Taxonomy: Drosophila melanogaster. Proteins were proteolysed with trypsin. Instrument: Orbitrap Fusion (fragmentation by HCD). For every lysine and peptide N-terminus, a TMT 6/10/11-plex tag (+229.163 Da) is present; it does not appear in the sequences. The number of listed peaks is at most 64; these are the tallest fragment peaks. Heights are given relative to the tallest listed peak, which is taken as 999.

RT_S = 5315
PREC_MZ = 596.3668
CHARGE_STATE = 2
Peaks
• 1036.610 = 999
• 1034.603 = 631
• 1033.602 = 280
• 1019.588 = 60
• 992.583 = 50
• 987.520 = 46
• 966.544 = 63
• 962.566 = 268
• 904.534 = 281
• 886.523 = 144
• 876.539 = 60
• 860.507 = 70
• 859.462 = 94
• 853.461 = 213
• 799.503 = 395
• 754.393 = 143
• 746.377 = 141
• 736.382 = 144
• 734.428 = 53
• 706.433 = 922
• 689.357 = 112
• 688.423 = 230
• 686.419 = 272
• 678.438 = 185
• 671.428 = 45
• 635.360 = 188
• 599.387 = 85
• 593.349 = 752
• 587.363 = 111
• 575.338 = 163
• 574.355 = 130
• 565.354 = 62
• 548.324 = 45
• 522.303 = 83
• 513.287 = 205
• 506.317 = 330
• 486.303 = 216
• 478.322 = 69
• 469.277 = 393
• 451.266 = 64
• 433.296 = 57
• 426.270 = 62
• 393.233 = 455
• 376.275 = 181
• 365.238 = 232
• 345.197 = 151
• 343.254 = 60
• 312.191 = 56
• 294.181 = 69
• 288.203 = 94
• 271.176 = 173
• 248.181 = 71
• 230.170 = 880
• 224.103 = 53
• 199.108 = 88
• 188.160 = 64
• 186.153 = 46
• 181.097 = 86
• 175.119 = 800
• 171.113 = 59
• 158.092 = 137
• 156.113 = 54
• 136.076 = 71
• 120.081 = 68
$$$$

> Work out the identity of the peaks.
Y immonium = 136.08, y1-NH3 = 158.09, internal PT-CO = 171.11, y1 = 175.12, internal PT-H2O = 181.10, internal PT = 199.11, whole tag = 230.17, y2-NH3 = 271.18, y2 = 288.20, internal LPT-H2O = 294.18, internal LPT = 312.19, a1 = 365.24, b1 = 393.23, y4-NH3 = 469.28, a2 = 478.32, y4 = 486.30, b2 = 506.32, a3 = 565.35, b3-H2O = 575.34, parent-H2O++ = 587.36, b3 = 593.35, y5 = 599.39, a4 = 678.44, y6 = 686.42, b4-H2O = 688.42, b4 = 706.43, y7 = 799.50, a6 = 876.54, b6-H2O = 886.52, b6 = 904.53

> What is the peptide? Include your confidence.
1. YLSLPTLR [99%]

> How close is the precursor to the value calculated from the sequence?
With a calculated m/z of 596.3686, the error comes to -3.0 ppm.

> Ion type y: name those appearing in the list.
y1, y2, y4, y5, y6 and y7.

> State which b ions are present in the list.
b1, b2, b3, b4 and b6.